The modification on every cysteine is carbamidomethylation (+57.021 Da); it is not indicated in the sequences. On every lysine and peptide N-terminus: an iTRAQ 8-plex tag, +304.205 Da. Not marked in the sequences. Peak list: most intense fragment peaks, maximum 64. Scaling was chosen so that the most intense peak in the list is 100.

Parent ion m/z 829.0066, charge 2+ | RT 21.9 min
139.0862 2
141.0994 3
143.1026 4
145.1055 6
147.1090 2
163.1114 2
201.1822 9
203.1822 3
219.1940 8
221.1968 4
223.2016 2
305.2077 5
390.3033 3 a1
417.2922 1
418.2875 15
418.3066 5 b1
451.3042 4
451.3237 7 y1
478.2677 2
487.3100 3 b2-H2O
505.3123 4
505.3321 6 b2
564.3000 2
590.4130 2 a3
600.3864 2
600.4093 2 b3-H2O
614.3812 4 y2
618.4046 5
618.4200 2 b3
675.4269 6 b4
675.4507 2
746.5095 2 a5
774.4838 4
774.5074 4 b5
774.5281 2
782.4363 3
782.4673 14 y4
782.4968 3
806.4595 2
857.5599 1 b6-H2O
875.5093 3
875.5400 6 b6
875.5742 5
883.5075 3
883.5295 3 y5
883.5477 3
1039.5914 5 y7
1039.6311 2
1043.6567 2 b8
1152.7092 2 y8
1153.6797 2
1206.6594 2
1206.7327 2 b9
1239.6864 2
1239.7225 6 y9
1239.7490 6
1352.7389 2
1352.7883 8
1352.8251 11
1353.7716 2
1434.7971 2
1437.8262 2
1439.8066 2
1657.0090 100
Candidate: LSLGVTPAYK (confident, 99%)
Precursor mass error: -5.1 ppm; Matched intensity: 25%; Bonds covered: 8 of 9; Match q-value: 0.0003; Measured neutral mass: 1655.999 Da; Order taken from the database: P7-A8

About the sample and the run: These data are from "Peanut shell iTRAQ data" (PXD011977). The sample was sourced from Arachis hypogaea. Recorded for this sample: run type: fraction series; material: shell; extract: high-pH reversed-phase peptide fraction; itraq channels: mixed treatment conditions. Proteins were cut into peptides with trypsin. Mass spectrometer: TripleTOF 5600.